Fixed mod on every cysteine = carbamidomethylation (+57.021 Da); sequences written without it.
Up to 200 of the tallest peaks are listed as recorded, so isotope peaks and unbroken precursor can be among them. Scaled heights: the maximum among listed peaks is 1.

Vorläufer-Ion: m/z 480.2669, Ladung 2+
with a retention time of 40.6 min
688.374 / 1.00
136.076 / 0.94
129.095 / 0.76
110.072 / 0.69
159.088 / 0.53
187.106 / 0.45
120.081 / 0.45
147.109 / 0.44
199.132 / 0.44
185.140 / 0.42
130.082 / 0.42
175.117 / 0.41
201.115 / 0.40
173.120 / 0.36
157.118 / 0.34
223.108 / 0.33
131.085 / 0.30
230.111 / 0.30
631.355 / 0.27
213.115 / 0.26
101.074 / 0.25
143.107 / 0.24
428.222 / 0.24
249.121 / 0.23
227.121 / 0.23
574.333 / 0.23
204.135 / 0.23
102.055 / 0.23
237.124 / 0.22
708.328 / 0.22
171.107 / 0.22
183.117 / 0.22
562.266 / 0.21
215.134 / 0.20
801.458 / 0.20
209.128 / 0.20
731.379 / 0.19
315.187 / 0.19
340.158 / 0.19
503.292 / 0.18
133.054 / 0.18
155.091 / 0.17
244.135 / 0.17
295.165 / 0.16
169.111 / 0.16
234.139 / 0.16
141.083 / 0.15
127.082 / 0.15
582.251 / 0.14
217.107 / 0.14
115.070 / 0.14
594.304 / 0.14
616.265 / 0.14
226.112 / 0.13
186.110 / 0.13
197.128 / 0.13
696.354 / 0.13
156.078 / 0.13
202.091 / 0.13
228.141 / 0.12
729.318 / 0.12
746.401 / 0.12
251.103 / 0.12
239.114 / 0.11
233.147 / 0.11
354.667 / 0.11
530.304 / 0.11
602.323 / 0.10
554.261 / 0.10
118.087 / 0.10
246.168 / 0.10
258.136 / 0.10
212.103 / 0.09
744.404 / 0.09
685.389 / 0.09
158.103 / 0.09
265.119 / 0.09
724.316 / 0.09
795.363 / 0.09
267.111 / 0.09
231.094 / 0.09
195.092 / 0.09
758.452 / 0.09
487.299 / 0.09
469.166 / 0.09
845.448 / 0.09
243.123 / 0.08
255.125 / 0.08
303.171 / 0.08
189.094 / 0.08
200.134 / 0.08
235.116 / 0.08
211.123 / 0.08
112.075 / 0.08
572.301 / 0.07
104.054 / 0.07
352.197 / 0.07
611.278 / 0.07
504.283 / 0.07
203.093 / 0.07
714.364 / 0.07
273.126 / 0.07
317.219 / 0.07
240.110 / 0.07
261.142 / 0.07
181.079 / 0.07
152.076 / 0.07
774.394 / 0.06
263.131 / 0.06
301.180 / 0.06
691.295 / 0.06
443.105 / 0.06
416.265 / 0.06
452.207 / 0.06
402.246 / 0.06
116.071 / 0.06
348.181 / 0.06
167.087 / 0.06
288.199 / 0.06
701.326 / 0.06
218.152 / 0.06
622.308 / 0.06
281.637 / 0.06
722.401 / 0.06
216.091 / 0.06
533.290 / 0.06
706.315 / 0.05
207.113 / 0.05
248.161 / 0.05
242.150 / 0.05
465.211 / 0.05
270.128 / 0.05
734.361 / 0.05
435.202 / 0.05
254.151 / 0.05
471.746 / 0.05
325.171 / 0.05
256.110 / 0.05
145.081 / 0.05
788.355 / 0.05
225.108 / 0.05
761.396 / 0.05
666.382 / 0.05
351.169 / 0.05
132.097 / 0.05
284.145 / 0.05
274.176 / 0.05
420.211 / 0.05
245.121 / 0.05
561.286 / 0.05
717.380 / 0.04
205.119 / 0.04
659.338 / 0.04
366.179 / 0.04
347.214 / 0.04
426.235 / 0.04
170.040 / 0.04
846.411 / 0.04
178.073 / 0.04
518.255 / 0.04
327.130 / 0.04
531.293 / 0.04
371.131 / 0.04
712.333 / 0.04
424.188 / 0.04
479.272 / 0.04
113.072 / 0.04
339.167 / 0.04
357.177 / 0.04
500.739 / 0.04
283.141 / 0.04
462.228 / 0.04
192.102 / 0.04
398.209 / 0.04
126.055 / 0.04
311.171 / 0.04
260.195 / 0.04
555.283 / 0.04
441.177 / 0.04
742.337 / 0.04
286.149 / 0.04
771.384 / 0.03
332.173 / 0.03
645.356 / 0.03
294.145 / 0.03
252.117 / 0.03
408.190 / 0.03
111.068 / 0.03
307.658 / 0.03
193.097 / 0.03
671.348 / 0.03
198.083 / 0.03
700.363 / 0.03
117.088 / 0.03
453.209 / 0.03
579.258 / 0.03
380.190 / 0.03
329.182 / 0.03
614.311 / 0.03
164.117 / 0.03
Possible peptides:
* SALGGASLGAR, 0.90
Modified residues: none | Chemical formula: C39H70N14O14 | Intensity explained: 11% | Cleavages seen: 8 of 10 | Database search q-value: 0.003 | Organism: Homo sapiens | Observed mass: 958.519 Da | Cleavage: one end was not made by the enzyme | Stretches of unproven order: S1-A2, L8-G9
Ions assigned: y1 +R 175.117, y4 +LGA 416.265, y5 +S 503.292, y6 +A 574.333, y7 +G 631.355, y8 +G 688.374, y9 +L 801.458, b4 329.182, b9 714.364, y3-NH3 286.149, y8-NH3 671.348, b3-H2O 254.151, b4-H2O 311.171, b9-H2O 696.354, p-NH3++ 471.746

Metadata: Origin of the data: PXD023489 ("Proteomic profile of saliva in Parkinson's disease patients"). The sample material stems from Homo sapiens. Sample conditions: material: saliva. The proteins underwent trypsin digestion. Instrument of acquisition: Q Exactive.